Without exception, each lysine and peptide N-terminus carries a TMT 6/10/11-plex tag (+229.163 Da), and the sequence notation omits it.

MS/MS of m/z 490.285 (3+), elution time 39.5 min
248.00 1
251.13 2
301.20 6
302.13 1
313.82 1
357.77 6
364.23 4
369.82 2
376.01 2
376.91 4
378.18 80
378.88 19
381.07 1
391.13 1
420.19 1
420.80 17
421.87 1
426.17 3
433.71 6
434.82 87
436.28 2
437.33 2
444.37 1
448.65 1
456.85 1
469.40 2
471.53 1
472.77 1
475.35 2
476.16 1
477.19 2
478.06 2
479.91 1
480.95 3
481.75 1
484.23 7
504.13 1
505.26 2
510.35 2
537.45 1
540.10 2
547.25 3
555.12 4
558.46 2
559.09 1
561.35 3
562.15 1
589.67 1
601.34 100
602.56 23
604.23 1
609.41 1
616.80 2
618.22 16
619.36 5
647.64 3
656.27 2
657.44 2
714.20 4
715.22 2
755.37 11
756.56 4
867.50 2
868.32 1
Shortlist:
1. DQQIHLEK, 75%
2. DQQLHIEK, 15%
I/L variants: identical fragment masses.
Precursor neutral mass: 1467.833 Da
Interpreted peaks (top candidate): 357.77 b4^2, 378.18 y4^2, 434.82 y5^2, 547.25 b7^2, 601.34 b3, 618.22 y3, 619.36 y3+i, 714.20 b4, 715.22 b4+i, 755.37 y4, 756.56 y4+i

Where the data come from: Sample organism: Homo sapiens. The sample: material: nuclear lysate; extract: streptavidin enrichment of biotin-tagged chromatin proteins. The digestion used trypsin. Acquisition details: instrument LTQ Orbitrap, fragmentation CID. The fragment scans are low resolution (about ±0.5 m/z).